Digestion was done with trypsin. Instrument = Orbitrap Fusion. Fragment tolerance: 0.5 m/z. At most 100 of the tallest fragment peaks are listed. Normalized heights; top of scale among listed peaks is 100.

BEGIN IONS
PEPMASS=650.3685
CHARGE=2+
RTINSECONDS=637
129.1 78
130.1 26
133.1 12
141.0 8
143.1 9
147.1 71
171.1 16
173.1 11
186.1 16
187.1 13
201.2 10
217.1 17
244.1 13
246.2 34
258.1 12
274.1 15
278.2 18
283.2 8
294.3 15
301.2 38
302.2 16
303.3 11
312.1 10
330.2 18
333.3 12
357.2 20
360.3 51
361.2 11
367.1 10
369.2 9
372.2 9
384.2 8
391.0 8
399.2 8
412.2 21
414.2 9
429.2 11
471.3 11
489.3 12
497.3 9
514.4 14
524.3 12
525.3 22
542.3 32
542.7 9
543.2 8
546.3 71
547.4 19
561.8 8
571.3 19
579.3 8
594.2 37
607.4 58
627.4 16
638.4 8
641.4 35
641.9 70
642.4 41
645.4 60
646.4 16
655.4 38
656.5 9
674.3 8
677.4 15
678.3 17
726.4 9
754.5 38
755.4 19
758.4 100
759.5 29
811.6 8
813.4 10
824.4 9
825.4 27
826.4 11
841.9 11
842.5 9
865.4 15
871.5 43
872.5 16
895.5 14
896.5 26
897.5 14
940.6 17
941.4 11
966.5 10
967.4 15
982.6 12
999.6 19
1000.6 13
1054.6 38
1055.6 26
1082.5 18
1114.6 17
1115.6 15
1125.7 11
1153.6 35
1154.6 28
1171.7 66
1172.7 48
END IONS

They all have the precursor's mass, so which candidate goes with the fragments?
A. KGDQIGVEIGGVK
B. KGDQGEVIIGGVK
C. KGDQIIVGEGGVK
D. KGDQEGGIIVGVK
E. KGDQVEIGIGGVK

C
Matching b and y ions: 18 for A, 16 for B, 23 for C, 13 for D and 15 for E.

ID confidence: 99%
Explained peaks:
y8+ 758.4
y1-H2O+ 129.1
y1+ 147.1
y6+ 546.3
y12+ 1171.7
y7+ 645.4
y4+ 360.3
y12+ iso1 1172.7
y9+ 871.5
b3+ 301.2
b11+ 1054.6
b6+ 655.4
b7+ 754.5
b12+ 1153.6
precursor-H2O++ 641.4
y2+ 246.2
b5+ 542.3
y8+ iso1 759.5
b11+ iso1 1055.6
b5-NH3+ 525.3
b4-NH3+ 412.2
b7+ iso1 755.4
y6+ iso1 547.4
y10+ 999.6
y11+ 1114.6
b9+ 940.6
b2+ 186.1
y7+ iso1 646.4
y9+ iso1 872.5
y11+ iso1 1115.6
y10+ iso1 1000.6
b5-H2O+ 524.3
y10-NH3+ 982.6
y5+ 489.3
y3+ 303.3
b9+ iso1 941.4
y5-H2O+ 471.3
b4+ 429.2
y4+ iso1 361.2
b6+ iso1 656.5
b6-NH3+ 638.4
b8+ 811.6
b3-H2O+ 283.2